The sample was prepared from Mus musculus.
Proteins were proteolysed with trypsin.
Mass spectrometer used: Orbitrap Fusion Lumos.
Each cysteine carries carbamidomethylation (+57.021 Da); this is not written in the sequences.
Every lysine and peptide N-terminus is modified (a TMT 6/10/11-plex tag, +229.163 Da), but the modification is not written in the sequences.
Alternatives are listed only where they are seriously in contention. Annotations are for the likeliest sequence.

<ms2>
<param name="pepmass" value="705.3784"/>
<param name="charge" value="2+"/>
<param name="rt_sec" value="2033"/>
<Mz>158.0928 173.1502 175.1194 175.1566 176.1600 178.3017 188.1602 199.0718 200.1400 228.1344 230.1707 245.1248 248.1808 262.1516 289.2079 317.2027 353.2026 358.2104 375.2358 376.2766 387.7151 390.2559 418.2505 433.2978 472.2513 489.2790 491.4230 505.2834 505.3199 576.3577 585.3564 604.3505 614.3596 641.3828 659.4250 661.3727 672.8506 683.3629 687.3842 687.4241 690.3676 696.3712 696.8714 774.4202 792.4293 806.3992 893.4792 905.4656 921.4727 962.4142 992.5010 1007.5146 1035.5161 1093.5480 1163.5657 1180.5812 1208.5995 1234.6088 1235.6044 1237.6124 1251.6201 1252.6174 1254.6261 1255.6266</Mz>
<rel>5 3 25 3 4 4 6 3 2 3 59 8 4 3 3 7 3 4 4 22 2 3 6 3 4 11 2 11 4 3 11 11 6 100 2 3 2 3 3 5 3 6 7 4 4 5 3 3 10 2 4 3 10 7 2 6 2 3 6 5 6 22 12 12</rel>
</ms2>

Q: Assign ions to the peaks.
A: 175.1194 [y1], 262.1516 [y2], 375.2358 [y3], 489.2790 [y4], 806.3992 [y7], 905.4656 [y8], 992.5010 [y9], 1093.5480 [y10], 317.2027 [b1], 418.2505 [b2], 505.2834 [b3], 604.3505 [b4], 792.4293 [b6], 921.4727 [b7], 1035.5161 [b8], 158.0928 [y1-NH3], 245.1248 [y2-NH3], 358.2104 [y3-NH3], 472.2513 [y4-NH3], 687.3842 [b5-H2O], 774.4202 [b6-H2O], 289.2079 [a1], 390.2559 [a2], 576.3577 [a4], 893.4792 [a7], 1007.5146 [a8], 696.3712 [p-H2O^2], 230.1707 [cleaved tag], 696.8714 [p-H2O^2 isotope]

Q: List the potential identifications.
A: STSVTSENLSR (0.99)

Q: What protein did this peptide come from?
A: Microtubule-associated protein RP/EB family member 3 (Mapre3, Q6PER3), residues 7 to 17.

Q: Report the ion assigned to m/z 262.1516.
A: That peak, m/z 262.1516, is y2: the last 2 residues (SR), charge 1+.